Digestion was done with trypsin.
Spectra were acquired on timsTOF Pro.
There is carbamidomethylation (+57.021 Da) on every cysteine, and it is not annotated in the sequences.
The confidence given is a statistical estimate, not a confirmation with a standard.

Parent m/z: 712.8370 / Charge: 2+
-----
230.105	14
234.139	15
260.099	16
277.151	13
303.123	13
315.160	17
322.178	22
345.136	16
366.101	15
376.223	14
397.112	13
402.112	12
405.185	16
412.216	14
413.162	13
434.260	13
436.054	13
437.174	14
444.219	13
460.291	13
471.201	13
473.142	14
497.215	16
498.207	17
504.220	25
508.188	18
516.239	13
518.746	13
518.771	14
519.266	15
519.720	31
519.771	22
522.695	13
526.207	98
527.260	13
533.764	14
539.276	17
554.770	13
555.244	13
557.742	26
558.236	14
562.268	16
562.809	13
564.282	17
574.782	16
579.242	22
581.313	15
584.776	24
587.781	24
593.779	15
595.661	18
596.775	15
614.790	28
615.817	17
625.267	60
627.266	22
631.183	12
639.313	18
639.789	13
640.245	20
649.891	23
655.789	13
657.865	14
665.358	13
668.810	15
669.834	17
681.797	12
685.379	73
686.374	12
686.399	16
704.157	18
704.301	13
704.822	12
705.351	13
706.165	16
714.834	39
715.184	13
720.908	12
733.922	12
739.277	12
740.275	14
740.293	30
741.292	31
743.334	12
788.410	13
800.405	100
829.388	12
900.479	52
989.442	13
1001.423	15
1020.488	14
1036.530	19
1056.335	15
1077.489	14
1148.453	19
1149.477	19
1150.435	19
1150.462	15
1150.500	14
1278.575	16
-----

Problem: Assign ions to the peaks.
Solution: y6 (685.379); y7 +D (800.405); y9 +HV (1036.530); y9^2 (518.771); b4 (526.207); b5 +V (625.267); b6 +D (740.293); b10 (1150.500); b11 +Q (1278.575); b11^2 (639.789); b4-18 (508.188); a4 (498.207); int DPEA (413.162); int PEALQ (539.276)

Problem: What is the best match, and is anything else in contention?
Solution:
1) MEQHVDPEALQK - 0.98